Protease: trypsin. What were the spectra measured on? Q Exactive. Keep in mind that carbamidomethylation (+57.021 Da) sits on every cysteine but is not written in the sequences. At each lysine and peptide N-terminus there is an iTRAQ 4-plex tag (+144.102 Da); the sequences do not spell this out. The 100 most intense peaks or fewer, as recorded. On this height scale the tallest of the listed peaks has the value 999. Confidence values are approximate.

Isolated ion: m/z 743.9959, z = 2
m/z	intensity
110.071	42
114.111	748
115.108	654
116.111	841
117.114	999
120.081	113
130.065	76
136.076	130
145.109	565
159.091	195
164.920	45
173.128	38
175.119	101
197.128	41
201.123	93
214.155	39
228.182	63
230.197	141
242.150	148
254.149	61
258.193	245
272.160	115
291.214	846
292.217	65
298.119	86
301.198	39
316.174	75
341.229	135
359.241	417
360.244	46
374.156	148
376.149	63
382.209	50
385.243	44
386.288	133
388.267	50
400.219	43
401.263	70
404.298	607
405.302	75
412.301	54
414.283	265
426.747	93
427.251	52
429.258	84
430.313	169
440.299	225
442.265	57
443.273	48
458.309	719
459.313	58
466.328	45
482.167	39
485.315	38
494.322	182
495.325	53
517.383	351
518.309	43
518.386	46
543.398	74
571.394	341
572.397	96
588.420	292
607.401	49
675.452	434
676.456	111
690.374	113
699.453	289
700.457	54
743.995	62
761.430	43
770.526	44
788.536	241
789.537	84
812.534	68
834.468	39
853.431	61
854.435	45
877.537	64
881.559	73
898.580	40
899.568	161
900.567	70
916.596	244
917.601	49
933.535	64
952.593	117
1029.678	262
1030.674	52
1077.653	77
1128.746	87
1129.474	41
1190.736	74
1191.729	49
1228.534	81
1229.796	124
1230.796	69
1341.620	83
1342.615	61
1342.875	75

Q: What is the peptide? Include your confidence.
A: ITVLQLSALLK - confident

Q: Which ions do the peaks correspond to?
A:
114.111,reporter ion
115.108,reporter ion
116.111,reporter ion
117.114,reporter ion
145.109,intact tag
173.128,TV-CO internal
201.123,TV internal
214.155,LQ-CO internal
230.197,a1
242.150,LQ internal
254.149,LSA-H2O internal
258.193,b1
272.160,LSA internal
291.214,y1
292.217,y1 iso1
341.229,b2-H2O
359.241,b2
360.244,b2 iso1
385.243,LSAL internal
386.288,y2-H2O
400.219,QLSA internal
404.298,y2
405.302,y2 iso1
430.313,a3
440.299,b3-H2O
442.265,TVLQ internal
458.309,b3
459.313,b3 iso1
517.383,y3
518.386,y3 iso1
543.398,a4
571.394,b4
572.397,b4 iso1
588.420,y4
675.452,y5
676.456,y5 iso1
699.453,b5
700.457,b5 iso1
743.995,p^2
770.526,y6-H2O
788.536,y6
789.537,y6 iso1
812.534,b6
881.559,b7-H2O
898.580,y7-H2O
899.568,b7
900.567,b7 iso1
916.596,y7
917.601,y7 iso1
952.593,b8-H2O
1029.678,y8
1030.674,y8 iso1
1128.746,y9
1229.796,y10
1230.796,y10 iso1

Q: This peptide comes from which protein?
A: E3 ubiquitin-protein ligase UBR4 (Ubr4, A2AN08), residues 1919 to 1929.

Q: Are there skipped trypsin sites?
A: Missed sites: 0.

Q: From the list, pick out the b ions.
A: b1, b2, b3, b4, b5, b6 and b7.